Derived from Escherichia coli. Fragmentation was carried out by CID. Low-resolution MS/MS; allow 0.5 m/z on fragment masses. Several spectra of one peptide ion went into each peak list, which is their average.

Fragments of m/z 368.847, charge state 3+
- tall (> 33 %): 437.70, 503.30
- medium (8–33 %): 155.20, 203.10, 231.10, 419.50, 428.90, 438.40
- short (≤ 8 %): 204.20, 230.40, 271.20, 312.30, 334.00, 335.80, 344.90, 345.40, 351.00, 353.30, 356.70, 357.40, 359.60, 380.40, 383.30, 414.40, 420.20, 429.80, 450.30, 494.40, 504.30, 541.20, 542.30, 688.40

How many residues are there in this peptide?
Residues: 10.

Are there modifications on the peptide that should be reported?
No, none.

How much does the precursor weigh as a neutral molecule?
The value is 1103.519 Da, the product of (m/z − 1.00728) and 3.

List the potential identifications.
VMDAFGTAHR
Estimated confidence: 0.99

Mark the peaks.
ion	m/z
a2	203.10
y6+++	230.40
b2	231.10
y6++	344.90
y7++	380.40
y8-H2O++	428.90
y8++	437.70
y9-H2O++	494.40
y9++	503.30
y5	541.20
y5 M+1	542.30

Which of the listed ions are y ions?
y5, y6, y7, y8 and y9.

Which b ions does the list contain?
b2.

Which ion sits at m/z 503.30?
Assignment for m/z 503.30: y9++, i.e. the last 9 residues (MDAFGTAHR), charge 2+.

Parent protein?
Phosphoglycerate kinase (pgk, P0A799), residues 137 to 146.